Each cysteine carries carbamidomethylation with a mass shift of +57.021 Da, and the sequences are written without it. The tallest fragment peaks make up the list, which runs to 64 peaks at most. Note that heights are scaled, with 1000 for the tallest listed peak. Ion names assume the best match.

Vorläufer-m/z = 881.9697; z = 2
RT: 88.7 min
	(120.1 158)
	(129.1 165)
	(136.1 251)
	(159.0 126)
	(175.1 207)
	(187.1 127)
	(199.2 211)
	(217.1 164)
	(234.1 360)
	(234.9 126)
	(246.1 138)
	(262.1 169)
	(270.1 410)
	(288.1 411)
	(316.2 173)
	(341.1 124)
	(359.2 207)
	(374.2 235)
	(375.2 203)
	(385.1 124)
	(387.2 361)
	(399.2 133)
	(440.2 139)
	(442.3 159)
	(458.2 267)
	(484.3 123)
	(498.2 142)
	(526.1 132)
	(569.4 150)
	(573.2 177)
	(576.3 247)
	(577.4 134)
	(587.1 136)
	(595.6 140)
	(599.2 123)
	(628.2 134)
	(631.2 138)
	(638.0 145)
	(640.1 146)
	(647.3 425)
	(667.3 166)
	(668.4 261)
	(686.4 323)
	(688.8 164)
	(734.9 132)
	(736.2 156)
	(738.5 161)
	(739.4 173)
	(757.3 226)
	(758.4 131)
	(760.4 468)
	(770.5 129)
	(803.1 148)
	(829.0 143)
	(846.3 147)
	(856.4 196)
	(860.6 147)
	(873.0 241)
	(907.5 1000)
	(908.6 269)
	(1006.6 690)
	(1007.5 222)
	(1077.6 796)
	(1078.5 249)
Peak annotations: 175.1: y_1; 246.1: y_2; 374.2: y_3; 576.3: y_5; 647.3: y_6; 760.4: y_7; 907.5: y_8; 1006.6: y_9; 1077.6: y_10; 738.5: y_14^2; 803.1: y_15^2; 159.0: b_2; 288.1: b_3; 387.2: b_4; 458.2: b_5; 573.2: b_6; 686.4: b_7; 757.3: b_8; 856.4: b_9; 270.1: b_3-H2O; 440.2: b_5-H2O; 668.4: b_7-H2O; 739.4: b_8-H2O; 359.2: a_4; 873.0: parent-H2O^2; 120.1: imm F; 758.4: b_8 isotope; 908.6: y_8 isotope; 1007.5: y_9 isotope; 1078.5: y_10 isotope
First choice: ASEVADLAVFLASDKAR
How sure: near certain
PTMs: none
Formula: C77H127N21O26
Calculated mass: 1761.9261 Da
Error: -0.7 ppm
Intensity explained: 63%
Backbone bonds with an ion: 14 of 16
Residues the ladder does not order: A1-S2, S13-D14

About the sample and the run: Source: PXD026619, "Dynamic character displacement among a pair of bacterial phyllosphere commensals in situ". The study covers Rhizobium sp. Leaf68 and Sphingomonas sp. Leaf257. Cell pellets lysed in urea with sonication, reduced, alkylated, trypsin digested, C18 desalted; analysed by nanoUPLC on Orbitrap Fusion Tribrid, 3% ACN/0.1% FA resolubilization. Digest: trypsin. How were the spectra acquired? On Orbitrap Fusion, using HCD. Fragment tolerance: 0.5 m/z.